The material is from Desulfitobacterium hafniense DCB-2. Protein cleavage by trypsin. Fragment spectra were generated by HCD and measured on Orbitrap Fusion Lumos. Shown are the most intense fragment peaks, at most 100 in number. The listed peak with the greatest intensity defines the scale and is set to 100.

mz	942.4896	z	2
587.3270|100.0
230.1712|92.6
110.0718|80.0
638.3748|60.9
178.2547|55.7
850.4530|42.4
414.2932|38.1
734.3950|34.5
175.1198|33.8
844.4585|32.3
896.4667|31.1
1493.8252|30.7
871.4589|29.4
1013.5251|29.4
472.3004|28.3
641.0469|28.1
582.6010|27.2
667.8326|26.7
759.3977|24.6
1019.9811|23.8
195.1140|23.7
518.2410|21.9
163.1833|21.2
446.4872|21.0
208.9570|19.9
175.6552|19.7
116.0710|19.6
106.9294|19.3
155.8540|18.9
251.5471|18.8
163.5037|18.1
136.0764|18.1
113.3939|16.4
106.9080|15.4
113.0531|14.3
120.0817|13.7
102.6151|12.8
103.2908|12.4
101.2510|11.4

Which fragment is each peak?
175.1198: y1
638.3748: y5
850.4530: y7
1013.5251: y8
472.3004: b2
587.3270: b3
734.3950: b4
871.4589: b5
110.0718: Imm-H
120.0817: Imm-F
136.0764: Imm-Y
230.1712: cleaved tag

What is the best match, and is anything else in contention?
[TMT6plex]-ELDFHYPDNVHLR (0.99)